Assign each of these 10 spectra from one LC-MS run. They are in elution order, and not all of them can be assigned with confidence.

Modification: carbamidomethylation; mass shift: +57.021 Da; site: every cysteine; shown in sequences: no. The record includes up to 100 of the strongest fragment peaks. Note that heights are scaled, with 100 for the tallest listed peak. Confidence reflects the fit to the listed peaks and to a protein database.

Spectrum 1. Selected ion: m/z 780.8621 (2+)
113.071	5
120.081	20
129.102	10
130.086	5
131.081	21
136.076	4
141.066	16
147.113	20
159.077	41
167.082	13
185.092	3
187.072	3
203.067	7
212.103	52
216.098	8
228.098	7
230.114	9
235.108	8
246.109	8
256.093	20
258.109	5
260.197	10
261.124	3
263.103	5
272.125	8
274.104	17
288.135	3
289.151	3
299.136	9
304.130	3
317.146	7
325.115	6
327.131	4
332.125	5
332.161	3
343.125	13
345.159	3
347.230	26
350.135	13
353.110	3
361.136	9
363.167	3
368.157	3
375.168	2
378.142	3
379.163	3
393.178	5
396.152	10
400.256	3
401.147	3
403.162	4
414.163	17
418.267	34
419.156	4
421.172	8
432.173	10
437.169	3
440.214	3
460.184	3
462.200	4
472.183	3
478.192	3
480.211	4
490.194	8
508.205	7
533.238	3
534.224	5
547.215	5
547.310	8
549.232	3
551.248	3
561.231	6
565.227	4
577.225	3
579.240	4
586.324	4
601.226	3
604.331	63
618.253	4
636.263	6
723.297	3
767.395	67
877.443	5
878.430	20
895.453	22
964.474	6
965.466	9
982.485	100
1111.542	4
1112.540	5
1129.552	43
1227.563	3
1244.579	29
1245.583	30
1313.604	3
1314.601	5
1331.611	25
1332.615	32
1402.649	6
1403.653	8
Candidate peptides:
1. ASASDFSQYGEASLK (near certain)
Molecular formula: C67H101N17O26
Peak labels: 120.081 is imm F | 129.102 is y1-H2O | 130.086 is y1-NH3 | 131.081 is a2 | 136.076 is imm Y | 141.066 is b2-H2O | 147.113 is y1 | 159.077 is b2 | 187.072 is GE internal | 203.067 is SD internal | 212.103 is b3-H2O | 216.098 is SQ internal | 228.098 is SAS-H2O internal | 230.114 is b3 | 235.108 is FS internal | 246.109 is SAS internal | 256.093 is ASD-H2O internal | 258.109 is GEA internal | 260.197 is y2 | 263.103 is DF internal | 274.104 is ASD internal | 289.151 is a4 | 299.136 is b4-H2O | 317.146 is b4 | 332.125 is SDF-H2O internal | 345.159 is FSQ-H2O internal | 347.230 is y3 | 350.135 is SDF internal | 361.136 is SASD internal | 363.167 is FSQ internal | 379.163 is SQY internal | 400.256 is y4-H2O | 414.163 is b5-H2O | 418.267 is y4 | 421.172 is ASDF internal | 432.173 is b5 | 437.169 is SDFS internal | 478.192 is DFSQ internal | 547.310 is y5 | 551.248 is a6 | 561.231 is b6-H2O | 579.240 is b6 | 586.324 is y6-H2O | 604.331 is y6 | 767.395 is y7 | 877.443 is y8-H2O | 878.430 is y8-NH3 | 895.453 is y8 | 964.474 is y9-H2O | 965.466 is y9-NH3 | 982.485 is y9 | 1111.542 is y10-H2O | 1112.540 is y10-H2O 13C | 1129.552 is y10 | 1227.563 is y11-NH3 | 1244.579 is y11 | 1245.583 is y11 13C | 1313.604 is y12-H2O | 1331.611 is y12 | 1332.615 is y12 13C | 1402.649 is y13 | 1403.653 is y13 13C

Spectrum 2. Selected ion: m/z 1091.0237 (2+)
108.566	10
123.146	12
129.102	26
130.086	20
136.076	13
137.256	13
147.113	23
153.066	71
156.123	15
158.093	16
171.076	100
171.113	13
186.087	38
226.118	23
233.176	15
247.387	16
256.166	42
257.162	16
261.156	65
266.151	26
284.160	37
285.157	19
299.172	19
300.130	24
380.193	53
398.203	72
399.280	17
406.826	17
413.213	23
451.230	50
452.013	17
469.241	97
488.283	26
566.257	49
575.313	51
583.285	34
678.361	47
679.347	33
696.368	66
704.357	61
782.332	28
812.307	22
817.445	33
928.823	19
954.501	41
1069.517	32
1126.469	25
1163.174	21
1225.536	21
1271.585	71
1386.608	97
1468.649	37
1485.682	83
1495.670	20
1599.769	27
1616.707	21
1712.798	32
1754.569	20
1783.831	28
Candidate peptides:
1. [Acetyl]-AGINANLVDSDDHIESNINK (likely)
Peak labels: 129.102 is y1-H2O | 130.086 is y1-NH3 | 147.113 is y1 | 153.066 is b2-H2O | 158.093 is NA-CO internal | 171.076 is b2 | 171.113 is GI internal | 186.087 is NA internal | 256.166 is a3 | 261.156 is y2 | 266.151 is b3-H2O | 284.160 is b3 | 285.157 is GIN internal | 299.172 is INA internal | 300.130 is NAN internal | 380.193 is b4-H2O | 398.203 is b4 | 413.213 is INAN internal | 451.230 is b5-H2O | 469.241 is b5 | 488.283 is y4 | 566.257 is b6-NH3 | 575.313 is y5 | 583.285 is b6 | 678.361 is b7-H2O | 679.347 is b7-NH3 | 696.368 is b7 | 704.357 is y6 | 817.445 is y7 | 954.501 is y8 | 1069.517 is y9 | 1271.585 is y11 | 1386.608 is y12 | 1468.649 is y13-NH3 | 1485.682 is y13 | 1712.798 is y15 | 1783.831 is y16

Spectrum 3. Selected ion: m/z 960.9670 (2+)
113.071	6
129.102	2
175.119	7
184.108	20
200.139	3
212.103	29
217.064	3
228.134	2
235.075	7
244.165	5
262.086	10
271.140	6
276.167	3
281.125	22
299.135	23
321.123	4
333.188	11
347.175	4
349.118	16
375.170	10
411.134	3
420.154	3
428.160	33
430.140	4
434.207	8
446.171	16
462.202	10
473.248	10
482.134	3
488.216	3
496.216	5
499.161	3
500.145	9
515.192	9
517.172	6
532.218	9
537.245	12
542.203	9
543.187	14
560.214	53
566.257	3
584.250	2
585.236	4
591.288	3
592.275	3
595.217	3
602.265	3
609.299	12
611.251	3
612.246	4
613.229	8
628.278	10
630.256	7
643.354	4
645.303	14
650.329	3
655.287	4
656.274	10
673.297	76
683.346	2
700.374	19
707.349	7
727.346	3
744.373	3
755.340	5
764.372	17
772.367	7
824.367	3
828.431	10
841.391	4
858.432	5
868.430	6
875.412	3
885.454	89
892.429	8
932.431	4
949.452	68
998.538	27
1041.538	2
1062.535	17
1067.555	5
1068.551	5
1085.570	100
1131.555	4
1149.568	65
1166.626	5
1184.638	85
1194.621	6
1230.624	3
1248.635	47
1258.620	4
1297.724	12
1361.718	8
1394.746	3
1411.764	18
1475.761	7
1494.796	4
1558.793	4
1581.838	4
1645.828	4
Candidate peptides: unidentified

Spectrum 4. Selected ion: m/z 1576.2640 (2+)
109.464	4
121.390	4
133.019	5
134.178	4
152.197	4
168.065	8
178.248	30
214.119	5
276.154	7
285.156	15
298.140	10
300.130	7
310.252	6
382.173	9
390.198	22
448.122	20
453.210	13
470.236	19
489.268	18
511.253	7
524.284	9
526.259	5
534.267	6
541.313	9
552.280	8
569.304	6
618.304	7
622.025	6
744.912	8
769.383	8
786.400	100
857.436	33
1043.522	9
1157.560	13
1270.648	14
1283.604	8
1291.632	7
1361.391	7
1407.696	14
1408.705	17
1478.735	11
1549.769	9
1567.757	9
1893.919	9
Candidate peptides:
1. AVNAGGVATSGLEMTQNAAHLNWAPAEVNEK at M+1 (toss-up)
2. AVNAGGVATSGLEMTQN[Deamidated]AAHLNWAPAEVNEK (toss-up)
3. AVNAGGVATSGLEMTQ[Deamidated]NAAHLNWAPAEVNEK (long shot)
Either deamidation, or the instrument picked a heavier isotope.
Peak labels for the leading candidate: 214.119 is VN internal | 276.154 is y2 | 285.156 is b3 | 298.140 is PAE internal | 300.130 is NAGG internal | 390.198 is y3 | 453.210 is b6-NH3 | 470.236 is b6 | 489.268 is y4 | 511.253 is PAEVN internal | 541.313 is a7 | 552.280 is b7-NH3 | 569.304 is b7 | 618.304 is y5 | 769.383 is y7-NH3 | 786.400 is y7 | 857.436 is y8 | 1043.522 is y9 | 1157.560 is y10 | 1270.648 is y11 | 1291.632 is y24++ | 1407.696 is y12 | 1408.705 is y12 13C | 1478.735 is y13 | 1549.769 is y14

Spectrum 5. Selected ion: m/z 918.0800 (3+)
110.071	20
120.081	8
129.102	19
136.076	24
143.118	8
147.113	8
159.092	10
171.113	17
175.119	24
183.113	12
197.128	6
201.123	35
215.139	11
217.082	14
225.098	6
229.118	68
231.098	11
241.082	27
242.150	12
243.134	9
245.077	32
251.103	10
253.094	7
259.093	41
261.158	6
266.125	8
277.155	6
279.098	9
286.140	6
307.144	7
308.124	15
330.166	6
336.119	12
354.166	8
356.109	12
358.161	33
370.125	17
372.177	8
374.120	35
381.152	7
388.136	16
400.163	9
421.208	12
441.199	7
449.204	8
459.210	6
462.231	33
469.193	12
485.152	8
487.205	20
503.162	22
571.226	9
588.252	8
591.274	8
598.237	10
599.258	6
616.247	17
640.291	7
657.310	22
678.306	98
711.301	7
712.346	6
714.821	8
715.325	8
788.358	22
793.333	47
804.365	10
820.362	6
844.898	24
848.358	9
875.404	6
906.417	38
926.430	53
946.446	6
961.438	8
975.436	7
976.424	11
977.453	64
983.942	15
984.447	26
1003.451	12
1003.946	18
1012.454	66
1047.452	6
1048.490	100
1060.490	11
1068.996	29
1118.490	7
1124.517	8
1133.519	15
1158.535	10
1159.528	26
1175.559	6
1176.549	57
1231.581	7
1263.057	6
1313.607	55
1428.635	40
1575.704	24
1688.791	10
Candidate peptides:
1. LDEEELGN[Deamidated]YLFDHQAALDSEGTER (near certain)
Molecular formula: C117H174N30O47
Peak labels: 110.071 is imm H | 120.081 is imm F | 136.076 is imm Y | 143.118 is LG-CO internal | 171.113 is LG internal | 175.119 is y1 | 201.123 is a2 | 215.139 is EL-CO internal | 217.082 is SE internal | 225.098 is DH-CO internal | 229.118 is b2 | 231.098 is TE internal | 241.082 is EE-H2O internal | 243.134 is EL internal | 245.077 is DE internal | 251.103 is N[Deamidated]Y-CO internal | 253.094 is DH internal | 259.093 is EE internal | 261.158 is LF internal | 266.125 is HQ internal | 277.155 is YL internal | 279.098 is N[Deamidated]Y internal | 286.140 is LGN[Deamidated] internal | 330.166 is a3 | 336.119 is GN[Deamidated]Y internal | 354.166 is EEL-H2O internal | 356.109 is DEE-H2O internal | 358.161 is b3 | 370.125 is EEE-H2O internal | 372.177 is EEL internal | 374.120 is DEE internal | 381.152 is DHQ internal | 388.136 is EEE internal | 400.163 is FDH internal | 449.204 is LGN[Deamidated]Y internal | 459.210 is a4 | 462.231 is y4 | 469.193 is b4-H2O | 487.205 is b4 | 503.162 is DEEE internal | 588.252 is a5 | 591.274 is y5 | 598.237 is b5-H2O | 616.247 is b5 | 657.310 is y12++ | 678.306 is y6 | 714.821 is y13++ | 715.325 is y13++ 13C | 788.358 is y14++ | 793.333 is y7 | 844.898 is y15++ | 906.417 is y8 | 926.430 is y16++ | 975.436 is y17-NH3++ | 977.453 is y9 | 983.942 is y17++ | 984.447 is y17++ 13C | 1003.451 is y18-H2O++ | 1003.946 is y18-NH3++ | 1012.454 is y18++ | 1048.490 is y10 | 1060.490 is y19-NH3++ | 1068.996 is y19++ | 1124.517 is y20-H2O++ | 1133.519 is y20++ | 1158.535 is y11-H2O | 1176.549 is y11 | 1313.607 is y12 | 1428.635 is y13 | 1575.704 is y14 | 1688.791 is y15

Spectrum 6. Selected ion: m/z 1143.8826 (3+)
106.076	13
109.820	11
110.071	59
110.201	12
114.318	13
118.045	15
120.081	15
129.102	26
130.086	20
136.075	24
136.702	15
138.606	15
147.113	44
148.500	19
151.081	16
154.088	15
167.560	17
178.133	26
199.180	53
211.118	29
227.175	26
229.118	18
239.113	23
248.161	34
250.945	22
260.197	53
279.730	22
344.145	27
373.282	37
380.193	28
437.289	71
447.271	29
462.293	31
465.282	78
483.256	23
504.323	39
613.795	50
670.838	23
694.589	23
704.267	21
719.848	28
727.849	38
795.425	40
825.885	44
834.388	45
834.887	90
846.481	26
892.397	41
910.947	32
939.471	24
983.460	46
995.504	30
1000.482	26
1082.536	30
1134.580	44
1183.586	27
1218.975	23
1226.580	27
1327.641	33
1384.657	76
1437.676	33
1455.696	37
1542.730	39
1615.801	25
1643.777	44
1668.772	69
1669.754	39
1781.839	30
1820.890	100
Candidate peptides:
1. LLQHNDDFKDIDIAFTSAGGSTSAEFADTITK at M+1 (very likely)
Molecular formula: C150H230N38O54
Peak labels: 110.071 is imm H | 120.081 is imm F | 129.102 is y1-H2O | 130.086 is y1-NH3 | 147.113 is y1 | 199.180 is a2 | 227.175 is b2 | 248.161 is y2 | 344.145 is DID internal | 462.293 is y4 | 613.795 is b10++ | 727.849 is b12++ | 795.425 is y7 | 983.460 is b8 | 995.504 is y9 | 1082.536 is y10 | 1183.586 is y11 | 1226.580 is b10 | 1327.641 is y13 | 1384.657 is y14 | 1437.676 is b12-NH3 | 1455.696 is y15 | 1542.730 is y16 | 1643.777 is y17

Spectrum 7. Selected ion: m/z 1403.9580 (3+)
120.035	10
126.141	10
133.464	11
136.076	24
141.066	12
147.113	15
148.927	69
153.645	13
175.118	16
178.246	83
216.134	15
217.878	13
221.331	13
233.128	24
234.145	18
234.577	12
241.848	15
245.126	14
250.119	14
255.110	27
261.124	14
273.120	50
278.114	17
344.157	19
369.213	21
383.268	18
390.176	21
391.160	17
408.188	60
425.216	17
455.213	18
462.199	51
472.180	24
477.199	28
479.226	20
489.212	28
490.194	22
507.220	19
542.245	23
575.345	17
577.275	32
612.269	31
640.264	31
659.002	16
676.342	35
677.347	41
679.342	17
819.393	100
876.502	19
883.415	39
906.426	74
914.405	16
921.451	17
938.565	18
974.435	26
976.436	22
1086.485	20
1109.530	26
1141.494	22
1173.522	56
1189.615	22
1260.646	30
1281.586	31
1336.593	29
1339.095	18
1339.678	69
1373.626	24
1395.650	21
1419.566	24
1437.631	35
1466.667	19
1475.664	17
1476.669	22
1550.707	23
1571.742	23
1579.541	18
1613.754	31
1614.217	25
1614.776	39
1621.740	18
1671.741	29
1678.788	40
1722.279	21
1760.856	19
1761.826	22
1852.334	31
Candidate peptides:
1. GTNYAPYTDYICLDGWQYYHNHTDAGLISPELDMSK at M+1 (very likely)
Molecular formula: C188H266N46O61S2
Peak labels: 136.076 is imm Y | 141.066 is b2-H2O | 147.113 is y1 | 216.134 is y2-H2O | 234.145 is y2 | 245.126 is a3 | 255.110 is b3-H2O | 273.120 is b3 | 455.213 is PELD internal | 462.199 is y4-H2O | 477.199 is PYTD internal | 479.226 is a5 | 489.212 is b5-H2O | 490.194 is b5-NH3 | 507.220 is b5 | 640.264 is PYTDY internal | 679.342 is y13-H2O++ | 819.393 is y7 | 906.426 is y8 | 1189.615 is y11 | 1260.646 is y12 | 1281.586 is y22++ | 1339.095 is y23++ | 1395.650 is y24++ | 1419.566 is b12 | 1466.667 is y25-H2O++ | 1475.664 is y25++

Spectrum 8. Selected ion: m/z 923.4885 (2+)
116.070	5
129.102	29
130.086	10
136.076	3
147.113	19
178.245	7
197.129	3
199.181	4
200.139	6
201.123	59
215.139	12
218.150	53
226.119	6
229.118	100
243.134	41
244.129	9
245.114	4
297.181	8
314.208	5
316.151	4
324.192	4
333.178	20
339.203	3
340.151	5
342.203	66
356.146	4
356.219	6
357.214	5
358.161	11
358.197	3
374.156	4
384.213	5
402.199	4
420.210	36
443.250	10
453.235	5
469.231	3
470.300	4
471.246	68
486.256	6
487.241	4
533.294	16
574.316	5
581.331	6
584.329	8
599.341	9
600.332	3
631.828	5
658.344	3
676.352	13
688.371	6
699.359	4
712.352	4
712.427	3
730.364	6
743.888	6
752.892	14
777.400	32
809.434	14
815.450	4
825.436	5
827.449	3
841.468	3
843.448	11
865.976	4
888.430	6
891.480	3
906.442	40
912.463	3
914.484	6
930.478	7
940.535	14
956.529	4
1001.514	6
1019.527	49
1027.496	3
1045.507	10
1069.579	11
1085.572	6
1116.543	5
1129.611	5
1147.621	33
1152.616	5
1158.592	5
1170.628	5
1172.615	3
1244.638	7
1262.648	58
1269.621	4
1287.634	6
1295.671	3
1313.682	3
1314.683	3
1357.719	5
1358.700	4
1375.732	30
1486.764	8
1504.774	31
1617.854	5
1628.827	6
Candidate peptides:
1. DLIEIDKLETE[Methyl]LSDAK (very likely)
Molecular formula: C80H136N18O31
Peak labels: 129.102 is y1-H2O | 130.086 is y1-NH3 | 147.113 is y1 | 200.139 is y2-H2O | 201.123 is a2 | 215.139 is IE-CO internal | 218.150 is y2 | 229.118 is b2 | 243.134 is IE internal | 244.129 is DK internal | 245.114 is TE[Methyl] internal | 314.208 is a3 | 316.151 is y3-NH3 | 324.192 is b3-H2O | 333.178 is y3 | 340.151 is EID-H2O internal | 342.203 is b3 | 356.146 is ETE[Methyl]-H2O internal | 356.219 is LIE internal | 357.214 is IDK internal | 358.161 is EID internal | 358.197 is TE[Methyl]L internal | 374.156 is ETE[Methyl] internal | 402.199 is y4-H2O | 420.210 is y4 | 443.250 is a4 | 453.235 is b4-H2O | 470.300 is IDKL internal | 471.246 is b4 | 486.256 is EIDK internal | 487.241 is LETE[Methyl] internal | 533.294 is y5 | 574.316 is y10++ | 584.329 is b5 | 631.828 is y11++ | 658.344 is y6-H2O | 676.352 is y6 | 688.371 is y12++ | 699.359 is b6 | 743.888 is y13-H2O++ | 752.892 is y13++ | 777.400 is y7 | 809.434 is y14++ | 827.449 is b7 | 865.976 is y15++ | 888.430 is y8-H2O | 906.442 is y8 | 914.484 is prec-H2O++ | 940.535 is b8 | 1001.514 is y9-H2O | 1019.527 is y9 | 1069.579 is b9 | 1129.611 is y10-H2O | 1147.621 is y10 | 1152.616 is b10-H2O | 1170.628 is b10 | 1244.638 is y11-H2O | 1262.648 is y11 | 1295.671 is b11-H2O | 1313.682 is b11 | 1314.683 is b11 13C | 1357.719 is y12-H2O | 1358.700 is y12-NH3 | 1375.732 is y12 | 1486.764 is y13-H2O | 1504.774 is y13 | 1617.854 is y14 | 1628.827 is b14

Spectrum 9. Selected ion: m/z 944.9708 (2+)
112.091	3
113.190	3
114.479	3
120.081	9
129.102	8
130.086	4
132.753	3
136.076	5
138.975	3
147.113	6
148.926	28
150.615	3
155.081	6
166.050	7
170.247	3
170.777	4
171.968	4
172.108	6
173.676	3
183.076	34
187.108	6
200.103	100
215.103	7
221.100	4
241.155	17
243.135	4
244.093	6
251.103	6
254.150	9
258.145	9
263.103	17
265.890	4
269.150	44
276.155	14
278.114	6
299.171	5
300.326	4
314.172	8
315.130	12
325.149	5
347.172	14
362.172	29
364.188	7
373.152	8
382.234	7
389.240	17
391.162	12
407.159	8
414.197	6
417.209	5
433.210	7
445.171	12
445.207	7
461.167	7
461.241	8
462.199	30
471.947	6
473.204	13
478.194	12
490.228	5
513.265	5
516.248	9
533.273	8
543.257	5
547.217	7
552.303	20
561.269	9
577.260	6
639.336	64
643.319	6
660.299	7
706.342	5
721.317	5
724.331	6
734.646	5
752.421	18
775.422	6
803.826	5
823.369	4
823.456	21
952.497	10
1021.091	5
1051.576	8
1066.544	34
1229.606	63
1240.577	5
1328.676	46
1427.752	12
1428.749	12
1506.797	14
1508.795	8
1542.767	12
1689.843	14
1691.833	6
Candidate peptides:
1. AQFN[Deamidated]VVYNEAISYLEK (near certain)
Molecular formula: C87H129N19O28
Peak labels: 120.081 is imm F | 129.102 is y1-H2O | 130.086 is y1-NH3 | 136.076 is imm Y | 147.113 is y1 | 172.108 is a2 | 183.076 is b2-NH3 | 187.108 is N[Deamidated]V-CO internal | 200.103 is b2 | 215.103 is N[Deamidated]V internal | 243.135 is LE internal | 244.093 is NE internal | 251.103 is SY internal | 258.145 is y2-H2O | 263.103 is FN[Deamidated] internal | 276.155 is y2 | 278.114 is YN internal | 314.172 is N[Deamidated]VV internal | 315.130 is NEA internal | 347.172 is b3 | 362.172 is FN[Deamidated]V internal | 364.188 is ISY internal | 389.240 is y3 | 391.162 is QFN[Deamidated] internal | 407.159 is YNE internal | 445.171 is b4-NH3 | 461.241 is FN[Deamidated]VV internal | 462.199 is b4 | 478.194 is YNEA internal | 490.228 is QFN[Deamidated]V internal | 533.273 is a5 | 543.257 is b5-H2O | 552.303 is y4 | 561.269 is b5 | 639.336 is y5 | 752.421 is y6 | 823.456 is y7 | 952.497 is y8 | 1066.544 is y9 | 1229.606 is y10 | 1328.676 is y11 | 1427.752 is y12 | 1428.749 is y12 13C | 1542.767 is y13 | 1689.843 is y14

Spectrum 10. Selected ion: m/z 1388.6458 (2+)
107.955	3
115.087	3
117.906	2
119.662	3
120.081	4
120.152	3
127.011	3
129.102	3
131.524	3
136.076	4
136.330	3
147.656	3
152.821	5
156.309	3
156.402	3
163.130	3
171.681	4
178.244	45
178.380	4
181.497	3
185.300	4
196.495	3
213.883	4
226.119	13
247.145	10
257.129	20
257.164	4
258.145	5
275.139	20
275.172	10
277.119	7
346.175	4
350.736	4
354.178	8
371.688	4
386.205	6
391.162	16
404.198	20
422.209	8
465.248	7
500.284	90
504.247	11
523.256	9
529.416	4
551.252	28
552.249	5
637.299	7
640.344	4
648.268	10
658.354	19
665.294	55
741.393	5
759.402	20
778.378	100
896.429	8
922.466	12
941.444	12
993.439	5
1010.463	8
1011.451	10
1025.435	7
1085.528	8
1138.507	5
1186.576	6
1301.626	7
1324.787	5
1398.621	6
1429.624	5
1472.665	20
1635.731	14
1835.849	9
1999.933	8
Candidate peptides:
1. [Delta:H(2)C(2)]-FTFENLYSLYGDNTYYTGTPQQK (very likely)
Peak labels: 120.081 is imm F | 129.102 is y1-H2O | 136.076 is imm Y | 226.119 is PQ internal | 247.145 is a2 | 257.129 is b2-H2O | 257.164 is y2-H2O | 258.145 is y2-NH3 | 275.139 is b2 | 275.172 is y2 | 277.119 is FE internal | 354.178 is PQQ internal | 386.205 is y3-NH3 | 391.162 is FEN internal | 404.198 is b3-H2O | 422.209 is b3 | 500.284 is y4 | 504.247 is FENL internal | 523.256 is a4 | 551.252 is b4 | 637.299 is a5 | 640.344 is y6-H2O | 648.268 is b5-NH3 | 658.354 is y6 | 665.294 is b5 | 741.393 is y7-H2O | 759.402 is y7 | 778.378 is b6 | 922.466 is y8 | 941.444 is b7 | 1010.463 is b8-H2O | 1011.451 is b8-NH3 | 1085.528 is y9 | 1186.576 is y10 | 1398.621 is y12-NH3 | 1472.665 is y13 | 1635.731 is y14 | 1835.849 is y16

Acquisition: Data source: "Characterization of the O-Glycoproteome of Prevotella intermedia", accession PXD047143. The sample derives from Prevotella intermedia ATCC 25611 = DSM 20706. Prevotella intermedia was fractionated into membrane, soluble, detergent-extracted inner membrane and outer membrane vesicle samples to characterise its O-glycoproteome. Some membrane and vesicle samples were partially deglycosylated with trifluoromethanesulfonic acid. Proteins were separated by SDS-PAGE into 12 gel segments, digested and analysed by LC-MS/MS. Recorded for this sample: strain: ATCC 25611. Proteins were digested with trypsin. Spectrometer: Orbitrap Fusion Lumos.